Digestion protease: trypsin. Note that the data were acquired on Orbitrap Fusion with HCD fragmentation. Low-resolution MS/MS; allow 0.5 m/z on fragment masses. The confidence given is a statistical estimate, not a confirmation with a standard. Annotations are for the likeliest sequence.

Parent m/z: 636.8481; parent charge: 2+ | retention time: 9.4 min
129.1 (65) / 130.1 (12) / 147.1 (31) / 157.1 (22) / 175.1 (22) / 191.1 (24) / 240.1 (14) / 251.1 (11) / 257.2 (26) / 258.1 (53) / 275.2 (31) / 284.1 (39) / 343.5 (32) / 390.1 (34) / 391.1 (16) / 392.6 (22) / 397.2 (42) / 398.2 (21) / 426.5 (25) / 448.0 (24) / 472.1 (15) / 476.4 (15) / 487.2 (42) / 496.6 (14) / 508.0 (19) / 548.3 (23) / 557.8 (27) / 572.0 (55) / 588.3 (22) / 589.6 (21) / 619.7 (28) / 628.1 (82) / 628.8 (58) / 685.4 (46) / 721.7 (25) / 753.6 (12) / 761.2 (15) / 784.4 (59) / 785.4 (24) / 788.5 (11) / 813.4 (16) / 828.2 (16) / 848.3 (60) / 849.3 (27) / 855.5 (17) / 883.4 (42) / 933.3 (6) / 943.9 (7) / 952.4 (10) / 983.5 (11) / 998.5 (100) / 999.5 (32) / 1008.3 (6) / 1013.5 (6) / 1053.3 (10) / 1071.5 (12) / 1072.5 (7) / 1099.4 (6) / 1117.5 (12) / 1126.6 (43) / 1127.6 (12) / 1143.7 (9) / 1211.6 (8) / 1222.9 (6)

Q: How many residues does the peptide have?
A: Its length is 11 residues.

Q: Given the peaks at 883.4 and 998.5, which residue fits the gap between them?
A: Gap: 115.1 | Match: aspartate (D) | Residue mass: 115.0

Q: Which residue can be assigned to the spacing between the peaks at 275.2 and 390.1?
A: Observed 114.9, residue mass 115.0, matched to aspartate (D).

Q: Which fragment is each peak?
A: 147.1 (y1); 275.2 (y2); 390.1 (y3); 588.3 (y5); 685.4 (b6); 784.4 (b7); 883.4 (b8); 998.5 (b9); 1126.6 (b10); 257.2 (y2-H2O); 129.1 (a1); 258.1 (a2); 628.1 (p-H2O++); 785.4 (b7 isotope); 999.5 (b9 isotope); 1127.6 (b10 isotope)

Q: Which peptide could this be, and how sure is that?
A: RESAQLVVDQK (0.99)

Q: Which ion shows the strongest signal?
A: The ion b9 gives the peak at m/z 998.5; it corresponds to the first 9 residues (RESAQLVVD), charge 1+.

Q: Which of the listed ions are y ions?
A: y1, y2, y3 and y5.